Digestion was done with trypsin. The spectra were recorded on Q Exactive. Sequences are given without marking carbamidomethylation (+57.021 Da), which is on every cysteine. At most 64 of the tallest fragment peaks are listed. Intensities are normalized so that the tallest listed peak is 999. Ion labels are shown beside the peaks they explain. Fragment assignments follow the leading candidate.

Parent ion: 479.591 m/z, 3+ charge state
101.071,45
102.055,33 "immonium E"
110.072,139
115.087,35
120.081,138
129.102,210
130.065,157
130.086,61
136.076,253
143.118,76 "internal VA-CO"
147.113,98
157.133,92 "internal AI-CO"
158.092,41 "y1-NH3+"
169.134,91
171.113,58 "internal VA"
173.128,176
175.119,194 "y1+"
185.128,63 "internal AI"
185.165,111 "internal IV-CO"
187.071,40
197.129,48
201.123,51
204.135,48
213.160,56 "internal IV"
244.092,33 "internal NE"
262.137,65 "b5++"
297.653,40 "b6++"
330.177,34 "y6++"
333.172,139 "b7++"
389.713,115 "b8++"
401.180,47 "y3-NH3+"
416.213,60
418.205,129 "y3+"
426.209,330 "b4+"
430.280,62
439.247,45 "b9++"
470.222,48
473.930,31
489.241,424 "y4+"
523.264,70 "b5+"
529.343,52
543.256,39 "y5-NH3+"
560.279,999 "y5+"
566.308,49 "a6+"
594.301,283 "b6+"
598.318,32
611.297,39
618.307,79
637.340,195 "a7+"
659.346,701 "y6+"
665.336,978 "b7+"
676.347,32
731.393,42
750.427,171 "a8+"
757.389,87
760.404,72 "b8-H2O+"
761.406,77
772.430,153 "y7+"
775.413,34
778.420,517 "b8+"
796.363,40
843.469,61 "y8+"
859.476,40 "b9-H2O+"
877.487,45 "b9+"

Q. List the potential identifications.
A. RPGDPAAIVAANER, 0.99

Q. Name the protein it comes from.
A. UDP-glucose 4-epimerase (galE, A0ABX6ELG7, Methylocystis rosea), residues 283 to 296.

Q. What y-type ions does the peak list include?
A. y1, y3, y4, y5, y6, y7 and y8.

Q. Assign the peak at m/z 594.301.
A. m/z 594.301 is due to b6+, that is, the first 6 residues (RPGDPA), charge 1+.